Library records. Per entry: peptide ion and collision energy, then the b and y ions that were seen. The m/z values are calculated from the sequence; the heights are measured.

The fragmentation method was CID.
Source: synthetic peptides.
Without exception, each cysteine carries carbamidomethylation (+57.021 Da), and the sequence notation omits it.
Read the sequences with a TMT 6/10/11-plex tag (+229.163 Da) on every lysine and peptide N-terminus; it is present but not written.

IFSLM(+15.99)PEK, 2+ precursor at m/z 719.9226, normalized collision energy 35
343.254[35.0%] [b1]
376.276[31.0%] [y1]
475.265[1.0%] [y6^2]
490.323[23.0%] [b2]
505.318[2.0%] [y2]
577.355[22.0%] [b3]
602.371[100.0%] [y3]
690.439[59.0%] [b4]
749.406[18.0%] [y4]
837.474[48.0%] [b5]
862.491[7.0%] [y5]
934.527[1.0%] [b6]
949.523[15.0%] [y6]
1063.570[11.0%] [b7]
1096.591[27.0%] [y7]

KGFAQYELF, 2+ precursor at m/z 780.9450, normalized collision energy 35
431.781[2.0%] [b4^2]
495.810[12.0%] [b5^2]
577.342[10.0%] [b6^2]
587.428[2.0%] [b1]
641.863[100.0%] [b7^2]
698.405[42.0%] [b8^2]
699.335[18.0%] [y5]
791.518[1.0%] [b3]
862.555[3.0%] [b4]
990.614[4.0%] [b5]
1153.677[2.0%] [b6]
1282.720[2.0%] [b7]

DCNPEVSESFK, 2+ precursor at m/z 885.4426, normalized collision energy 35
345.197[21.0%] [b1]
376.276[21.0%] [y1]
505.228[21.0%] [b2]
523.344[18.0%] [y2]
610.376[51.0%] [y3]
619.271[67.0%] [b3]
716.323[7.0%] [b4]
739.419[17.0%] [y4]
826.451[71.0%] [y5]
845.366[54.0%] [b5]
925.519[40.0%] [y6]
944.435[49.0%] [b6]
1031.467[12.0%] [b7]
1054.562[9.0%] [y7]
1151.615[100.0%] [y8]
1160.509[30.0%] [b8]
1247.541[12.0%] [b9]
1265.657[14.0%] [y9]
1394.610[9.0%] [b10]
1425.688[19.0%] [y10]

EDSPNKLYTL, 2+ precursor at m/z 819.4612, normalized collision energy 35
359.213[10.0%] [b1]
474.240[74.0%] [b2]
561.272[11.0%] [b3]
565.316[41.0%] [b6^2]
621.858[56.0%] [b7^2]
703.390[100.0%] [b8^2]
753.914[33.0%] [b9^2]
772.367[4.0%] [b5]
866.555[4.0%] [y5]
980.598[2.0%] [y6]
1077.651[19.0%] [y7]
1129.625[2.0%] [b6]
1164.683[62.0%] [y8]
1242.709[2.0%] [b7]
1279.710[8.0%] [y9]